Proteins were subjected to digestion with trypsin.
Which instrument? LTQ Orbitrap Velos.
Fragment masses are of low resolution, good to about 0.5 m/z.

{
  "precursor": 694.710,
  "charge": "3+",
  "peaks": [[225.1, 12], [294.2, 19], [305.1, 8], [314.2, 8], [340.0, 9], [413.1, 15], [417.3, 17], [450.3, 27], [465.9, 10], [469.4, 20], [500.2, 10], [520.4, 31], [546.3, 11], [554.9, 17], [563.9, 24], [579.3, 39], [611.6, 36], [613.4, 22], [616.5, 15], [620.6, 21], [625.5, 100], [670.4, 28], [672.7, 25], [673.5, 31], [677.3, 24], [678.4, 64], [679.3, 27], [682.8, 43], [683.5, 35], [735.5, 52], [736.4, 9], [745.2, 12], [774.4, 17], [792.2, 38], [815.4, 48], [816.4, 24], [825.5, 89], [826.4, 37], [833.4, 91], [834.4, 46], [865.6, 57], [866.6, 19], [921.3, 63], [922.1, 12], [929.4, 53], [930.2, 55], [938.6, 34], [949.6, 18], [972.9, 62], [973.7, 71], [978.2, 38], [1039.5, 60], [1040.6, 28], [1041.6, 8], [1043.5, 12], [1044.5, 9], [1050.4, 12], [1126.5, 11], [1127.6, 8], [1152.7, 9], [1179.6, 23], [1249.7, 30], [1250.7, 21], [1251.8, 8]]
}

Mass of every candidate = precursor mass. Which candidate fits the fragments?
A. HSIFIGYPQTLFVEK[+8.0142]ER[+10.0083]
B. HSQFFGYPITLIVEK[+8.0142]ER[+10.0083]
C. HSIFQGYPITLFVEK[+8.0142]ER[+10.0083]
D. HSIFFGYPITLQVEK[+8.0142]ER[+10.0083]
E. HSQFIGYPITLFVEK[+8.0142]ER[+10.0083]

Selected: E, HSQFIGYPITLFVEK[+8.0142]ER[+10.0083]. How many b and y ions match? 16 for A, 12 for B, 26 for C, 9 for D and 29 for E.

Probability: 99%
Labelled peaks:
ion	m/z
y2	314.2
y3	450.3
y4	579.3
y5	678.4
y6	825.5
y7	938.6
y8	1039.5
y8^2+	520.4
y9	1152.7
y10	1249.7
y10^2+	625.5
y12^2+	735.5
y13^2+	792.2
y14^2+	865.6
y15^2+	929.4
y16^2+	972.9
b2	225.1
b4	500.2
b5	613.4
b6	670.4
b7	833.4
b8^2+	465.9
b9	1043.5
b16^2+	949.6
y10-H2O^2+	616.5
b7-H2O	815.4
b10-H2O	1126.5
b10-H2O^2+	563.9
b7^2+ or y10^3+	417.3
y5 isotope	679.3
y6 isotope	826.4
b7 isotope	834.4
y8 isotope	1040.6
b9 isotope	1044.5
y10 isotope	1250.7